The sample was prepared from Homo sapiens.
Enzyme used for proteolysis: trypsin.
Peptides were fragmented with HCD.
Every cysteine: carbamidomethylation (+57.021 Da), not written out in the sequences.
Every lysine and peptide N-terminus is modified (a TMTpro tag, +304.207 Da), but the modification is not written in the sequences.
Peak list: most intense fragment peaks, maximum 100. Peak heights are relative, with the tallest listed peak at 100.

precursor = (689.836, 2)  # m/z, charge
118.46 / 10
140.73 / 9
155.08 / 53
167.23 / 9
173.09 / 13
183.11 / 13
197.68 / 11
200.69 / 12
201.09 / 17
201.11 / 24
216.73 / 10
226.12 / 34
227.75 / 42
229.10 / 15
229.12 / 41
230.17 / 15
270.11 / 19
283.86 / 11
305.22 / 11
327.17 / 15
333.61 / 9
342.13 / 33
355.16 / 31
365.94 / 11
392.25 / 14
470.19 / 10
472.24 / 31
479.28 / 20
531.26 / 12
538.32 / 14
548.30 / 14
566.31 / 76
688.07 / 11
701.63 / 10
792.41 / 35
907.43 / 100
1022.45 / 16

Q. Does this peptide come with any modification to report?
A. No reportable modification.

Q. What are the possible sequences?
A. SSSPEDPGAEV (prob. 99%)

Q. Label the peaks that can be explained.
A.
m/z 907.43: b6
m/z 566.31: b3
m/z 155.08: int(PG)
m/z 229.12: y2-H2O
m/z 792.41: b5
m/z 226.12: int(PGA)
m/z 342.13: int(PED)
m/z 355.16: int(PGAE)
m/z 472.24: y5
m/z 479.28: b2
m/z 270.11: int(DPG)
m/z 201.09: int(AE)
m/z 538.32: a3
m/z 548.30: b3-H2O
m/z 392.25: b1
m/z 173.09: int(AE-CO)
m/z 305.22: tag ion